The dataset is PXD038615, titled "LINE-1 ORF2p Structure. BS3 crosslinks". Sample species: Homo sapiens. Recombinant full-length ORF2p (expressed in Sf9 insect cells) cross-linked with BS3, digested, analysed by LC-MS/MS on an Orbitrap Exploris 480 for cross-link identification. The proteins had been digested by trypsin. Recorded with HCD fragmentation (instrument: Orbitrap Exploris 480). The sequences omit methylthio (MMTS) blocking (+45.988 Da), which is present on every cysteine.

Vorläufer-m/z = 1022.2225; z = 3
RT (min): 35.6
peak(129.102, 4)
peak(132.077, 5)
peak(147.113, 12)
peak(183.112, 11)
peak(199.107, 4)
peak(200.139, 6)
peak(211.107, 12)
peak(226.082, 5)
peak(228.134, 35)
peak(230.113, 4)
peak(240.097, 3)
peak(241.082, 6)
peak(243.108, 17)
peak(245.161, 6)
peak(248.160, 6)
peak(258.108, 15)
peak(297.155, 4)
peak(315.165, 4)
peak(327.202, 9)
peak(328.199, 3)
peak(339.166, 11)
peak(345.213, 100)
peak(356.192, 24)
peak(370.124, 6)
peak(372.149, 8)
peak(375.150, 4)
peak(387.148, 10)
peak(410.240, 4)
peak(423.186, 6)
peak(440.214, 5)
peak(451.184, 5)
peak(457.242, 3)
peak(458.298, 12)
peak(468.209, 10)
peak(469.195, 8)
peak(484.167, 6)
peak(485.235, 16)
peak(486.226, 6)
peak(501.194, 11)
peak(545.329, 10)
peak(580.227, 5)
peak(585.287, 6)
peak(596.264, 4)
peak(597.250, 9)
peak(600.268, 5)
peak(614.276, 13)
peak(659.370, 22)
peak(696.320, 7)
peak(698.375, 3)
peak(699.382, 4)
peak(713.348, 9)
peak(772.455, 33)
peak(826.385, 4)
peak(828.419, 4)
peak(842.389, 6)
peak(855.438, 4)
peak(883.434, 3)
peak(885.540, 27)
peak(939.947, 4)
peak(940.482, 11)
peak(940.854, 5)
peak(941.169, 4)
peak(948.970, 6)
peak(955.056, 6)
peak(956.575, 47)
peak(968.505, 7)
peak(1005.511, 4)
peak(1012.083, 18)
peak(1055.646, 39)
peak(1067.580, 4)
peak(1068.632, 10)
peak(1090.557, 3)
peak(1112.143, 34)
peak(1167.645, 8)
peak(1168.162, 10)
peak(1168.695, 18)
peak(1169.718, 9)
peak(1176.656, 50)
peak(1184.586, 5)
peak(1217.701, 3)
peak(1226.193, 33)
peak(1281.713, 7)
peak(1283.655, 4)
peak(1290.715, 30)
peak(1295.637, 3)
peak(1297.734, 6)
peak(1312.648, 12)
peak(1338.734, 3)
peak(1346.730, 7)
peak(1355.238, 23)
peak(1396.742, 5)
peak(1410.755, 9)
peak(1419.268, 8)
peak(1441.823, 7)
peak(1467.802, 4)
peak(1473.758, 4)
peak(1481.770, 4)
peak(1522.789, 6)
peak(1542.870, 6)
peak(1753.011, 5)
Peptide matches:
1. LNQEEVESLNRPITGSEIVAIINSLPTK (confident, 99%)
Modified residues: none
Formula: C133H226N36O46
Theoretical neutral mass: 3063.6452 Da
Precursor mass error: +0.2 ppm
Protein match: LINE-1 retrotransposable element ORF2 protein (O00370)
Location: 441-468
Observed mass: 3063.646 Da
Residues the ladder does not order: L1-N2, P12-I13, G15-E17
Explained peaks:
345.213: y3+
1176.656: y22++
956.575: y9+
1055.646: y10+
228.134: b2+
1112.143: y21++
1226.193: y23++
772.455: y7+
1290.715: y24++
885.540: y8+
356.192: b3+
1355.238: y25++
659.370: y6+
1012.083: y19++
243.108: internal NQ
485.235: b4+
258.108: internal QE
614.276: b5+
147.113: y1+
458.298: y4+
1312.648: b11+
211.107: b2-NH3+
501.194: internal NQEE
339.166: b3-NH3+
1068.632: y20++
468.209: b4-NH3+
545.329: y5+
387.148: internal QEE
597.250: b5-NH3+
1410.755: y26-NH3++
713.348: b6+
327.202: y3-H2O+
372.149: internal NQE
1419.268: y26++
1167.645: y22-H2O++
1346.730: y25-NH3++
1441.823: y14+
1281.713: y24-H2O++
696.320: b6-NH3+
200.139: a2+
1542.870: y15+
948.970: b17++
842.389: b7+
248.160: y2+
1522.789: b13+
585.287: internal PITGSE
955.056: y18++
1753.011: y17+
199.107: internal PT
596.264: b5-H2O+
315.165: internal SLN
375.150: internal TGSE
230.113: internal QE-CO
129.102: y1-H2O+
1005.511: b18++
297.155: internal SLN-H2O
457.242: a4+
1090.557: b20++
328.199: a3+
240.097: internal QE-H2O